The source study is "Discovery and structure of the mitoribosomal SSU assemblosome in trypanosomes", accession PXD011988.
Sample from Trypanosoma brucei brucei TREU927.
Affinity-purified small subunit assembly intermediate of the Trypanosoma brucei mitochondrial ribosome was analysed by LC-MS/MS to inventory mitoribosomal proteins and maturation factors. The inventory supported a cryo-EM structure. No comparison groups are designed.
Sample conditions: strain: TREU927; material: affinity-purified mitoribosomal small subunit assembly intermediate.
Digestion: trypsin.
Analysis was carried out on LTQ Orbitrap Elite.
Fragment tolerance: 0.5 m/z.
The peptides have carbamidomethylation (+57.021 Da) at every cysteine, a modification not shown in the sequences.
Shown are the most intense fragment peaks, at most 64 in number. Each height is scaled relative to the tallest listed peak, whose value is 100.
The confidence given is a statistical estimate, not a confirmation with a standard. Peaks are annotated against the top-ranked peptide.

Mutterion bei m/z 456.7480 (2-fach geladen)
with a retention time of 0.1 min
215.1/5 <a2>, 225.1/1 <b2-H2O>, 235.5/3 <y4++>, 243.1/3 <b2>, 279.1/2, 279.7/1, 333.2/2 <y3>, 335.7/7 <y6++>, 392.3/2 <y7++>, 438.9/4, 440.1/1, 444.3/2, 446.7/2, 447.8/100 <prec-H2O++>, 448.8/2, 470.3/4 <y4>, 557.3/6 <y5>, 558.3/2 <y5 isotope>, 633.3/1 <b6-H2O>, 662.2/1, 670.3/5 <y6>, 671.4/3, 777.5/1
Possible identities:
1) EILSHASR, secure, 99%
Calculated monoisotopic mass: 911.4825 Da | Error: -1.1 ppm | Explained intensity: 88% | Bond coverage: 5 of 7 | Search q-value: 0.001 | Source protein: TRUD domain-containing protein (Tb11.02.3800, Q385G9) | Residues: 198-205 | Residues the ladder does not order: A6-R8